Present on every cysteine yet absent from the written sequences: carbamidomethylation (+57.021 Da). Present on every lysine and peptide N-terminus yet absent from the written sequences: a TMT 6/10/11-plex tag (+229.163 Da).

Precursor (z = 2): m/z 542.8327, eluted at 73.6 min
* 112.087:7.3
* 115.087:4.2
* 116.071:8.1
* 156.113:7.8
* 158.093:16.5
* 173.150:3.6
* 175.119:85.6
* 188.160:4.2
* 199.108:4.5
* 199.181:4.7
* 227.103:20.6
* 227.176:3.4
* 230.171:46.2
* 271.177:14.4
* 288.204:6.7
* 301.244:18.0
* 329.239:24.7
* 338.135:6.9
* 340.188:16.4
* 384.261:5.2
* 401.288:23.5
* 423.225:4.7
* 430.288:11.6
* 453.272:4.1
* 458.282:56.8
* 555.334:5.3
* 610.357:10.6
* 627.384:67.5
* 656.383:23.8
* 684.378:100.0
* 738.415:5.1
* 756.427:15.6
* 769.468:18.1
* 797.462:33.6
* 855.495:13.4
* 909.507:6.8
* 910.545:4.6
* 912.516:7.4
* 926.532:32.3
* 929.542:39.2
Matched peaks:
| m/z | ion |
|---|---|
| 175.12 | y1 +R |
| 288.20 | y2 +L |
| 401.29 | y3 +I |
| 627.38 | y5 +PE |
| 756.43 | y6 +E |
| 329.24 | b1 +V |
| 458.28 | b2 +E |
| 555.33 | b3 +P |
| 684.38 | b4 +E |
| 797.46 | b5 +I |
| 910.55 | b6 +L |
| 158.09 | y1-NH3 |
| 271.18 | y2-NH3 |
| 384.26 | y3-NH3 |
| 610.36 | y5-NH3 |
| 738.42 | y6-H2O |
| 301.24 | a1 |
| 430.29 | a2 |
| 656.38 | a4 |
| 769.47 | a5 |
| 199.11 | int(EP-CO) |
| 199.18 | int(IL-CO) |
| 227.10 | int(EP) |
| 227.18 | int(IL) |
| 340.19 | int(PEI) |
| 453.27 | int(PEIL) |
| 112.09 | immonium R-NH3 |
| 230.17 | tag ion |
Proposed peptide: VEPEILR (very strong)
Chemical formula: C46[13C]4H86N11[15N]O14
Calculated mass: 1083.6491 Da
Error: +1.6 ppm
Cleavages seen: 6 of 6
Protein: Small ribosomal subunit protein uS9A (RPS16A, P0CX51)
Residues: 39-45
Termini: one end was not made by the enzyme

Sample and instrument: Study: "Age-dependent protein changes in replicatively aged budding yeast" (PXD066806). Species: Saccharomyces cerevisiae. Recorded for this sample: strain: BY4743 (diploid); material: isolated nuclei. Enzyme: trypsin. Acquisition was done on Q Exactive.